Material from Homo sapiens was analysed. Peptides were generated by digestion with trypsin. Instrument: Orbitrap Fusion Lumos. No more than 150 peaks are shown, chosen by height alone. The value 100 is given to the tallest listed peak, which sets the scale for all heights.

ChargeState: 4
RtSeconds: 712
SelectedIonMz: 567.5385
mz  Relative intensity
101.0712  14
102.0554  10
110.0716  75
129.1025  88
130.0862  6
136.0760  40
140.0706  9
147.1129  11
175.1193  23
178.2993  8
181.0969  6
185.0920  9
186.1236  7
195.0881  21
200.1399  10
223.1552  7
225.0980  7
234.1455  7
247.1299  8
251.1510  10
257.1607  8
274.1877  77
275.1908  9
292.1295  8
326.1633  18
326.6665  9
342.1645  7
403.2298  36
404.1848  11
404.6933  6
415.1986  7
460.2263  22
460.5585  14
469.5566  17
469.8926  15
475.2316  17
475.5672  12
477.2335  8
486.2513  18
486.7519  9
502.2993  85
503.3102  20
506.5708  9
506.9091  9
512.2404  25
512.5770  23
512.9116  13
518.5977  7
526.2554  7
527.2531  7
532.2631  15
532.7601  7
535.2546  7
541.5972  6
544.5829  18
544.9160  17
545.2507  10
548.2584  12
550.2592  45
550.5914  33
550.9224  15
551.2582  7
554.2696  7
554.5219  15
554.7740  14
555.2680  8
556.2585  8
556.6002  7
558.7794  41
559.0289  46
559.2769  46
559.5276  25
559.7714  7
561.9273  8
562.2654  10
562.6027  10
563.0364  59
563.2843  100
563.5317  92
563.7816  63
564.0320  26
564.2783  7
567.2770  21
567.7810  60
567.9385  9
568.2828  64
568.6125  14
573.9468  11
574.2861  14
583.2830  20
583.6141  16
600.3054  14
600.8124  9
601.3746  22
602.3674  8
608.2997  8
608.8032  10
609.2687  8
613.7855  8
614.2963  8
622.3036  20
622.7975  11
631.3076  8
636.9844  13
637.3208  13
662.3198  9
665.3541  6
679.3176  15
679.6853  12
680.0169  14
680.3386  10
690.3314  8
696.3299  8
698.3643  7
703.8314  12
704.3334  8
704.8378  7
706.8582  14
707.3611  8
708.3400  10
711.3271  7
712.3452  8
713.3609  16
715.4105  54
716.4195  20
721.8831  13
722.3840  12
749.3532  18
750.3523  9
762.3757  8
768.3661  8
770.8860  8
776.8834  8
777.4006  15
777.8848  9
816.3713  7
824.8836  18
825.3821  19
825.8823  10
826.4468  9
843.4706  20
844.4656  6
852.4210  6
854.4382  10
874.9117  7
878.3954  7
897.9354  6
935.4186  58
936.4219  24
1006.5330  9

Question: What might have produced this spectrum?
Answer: ETKNSHQNKGHYQNVVEVR - very strong, 99%

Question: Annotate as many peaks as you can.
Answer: 175.1193 = y1 +R, 274.1877 = y2 +V, 403.2298 = y3 +E, 502.2993 = y4 +V, 601.3746 = y5 +V, 715.4105 = y6 +N, 843.4706 = y7 +Q, 1006.5330 = y8 +Y, 721.8831 = y12^2, 854.4382 = y14^2 +HQ, 636.9844 = y16^3 +NS, 679.6853 = y17^3 +K, 713.3609 = y18^3 +T, 631.3076 = b11^2, 556.2585 = b14^3 +YQN, 622.3036 = b16^3 +VV, 257.1607 = y2-NH3, 826.4468 = y7-NH3, 777.4006 = y13-NH3^2, 342.1645 = b3-NH3, 679.3176 = b6-H2O, 554.2696 = b10-NH3^2, 622.7975 = b11-NH3^2, 703.8314 = b12-H2O^2, 824.8836 = b14-H2O^2, 874.9117 = b15-NH3^2, 102.0554 = a1, 563.0364 = precursor-H2O^4, 563.2843 = precursor-NH3^4, 186.1236 = internal KG, 195.0881 = internal GH, 225.0980 = internal SH, 292.1295 = internal YQ, 101.0712 = Q immonium, 110.0716 = H immonium, 136.0760 = Y immonium, 275.1908 = y2 13C, 563.5317 = precursor-NH3^4 13C, 563.7816 = precursor-NH3^4 13C2, 564.0320 = precursor-NH3^4 13C3, 637.3208 = y16^3 13C, 680.0169 = y17^3 13C, 704.3334 = b12-H2O^2 13C, 704.8378 = b12-H2O^2 13C2, 716.4195 = y6 13C, 722.3840 = y12^2 13C, 825.3821 = b14-H2O^2 13C, 825.8823 = b14-H2O^2 13C2